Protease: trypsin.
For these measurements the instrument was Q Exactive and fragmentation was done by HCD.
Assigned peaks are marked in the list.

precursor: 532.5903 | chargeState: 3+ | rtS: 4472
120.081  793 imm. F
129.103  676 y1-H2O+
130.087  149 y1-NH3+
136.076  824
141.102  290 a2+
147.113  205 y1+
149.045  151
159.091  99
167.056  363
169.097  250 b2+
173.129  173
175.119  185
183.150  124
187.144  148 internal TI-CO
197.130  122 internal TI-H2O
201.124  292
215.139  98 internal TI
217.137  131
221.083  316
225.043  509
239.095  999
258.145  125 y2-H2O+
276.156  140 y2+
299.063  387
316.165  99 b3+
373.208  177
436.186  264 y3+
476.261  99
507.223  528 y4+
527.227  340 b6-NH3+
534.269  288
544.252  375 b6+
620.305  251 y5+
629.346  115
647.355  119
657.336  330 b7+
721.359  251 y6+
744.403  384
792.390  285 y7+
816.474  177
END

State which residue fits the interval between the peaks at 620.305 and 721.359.
A gap of 101.054 fits threonine (T), residue mass 101.048.

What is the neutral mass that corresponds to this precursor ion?
First m/z − 1.00728, then × 3: 1594.749 Da.

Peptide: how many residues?
Residue count: 15.

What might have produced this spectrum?
PAFGGNLM(+15.99)ATIAC(+57.02)EK
Conf.: 99%
Runners-up: none

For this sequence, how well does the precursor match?
Calculated m/z: 532.5901; error: +0.5 ppm.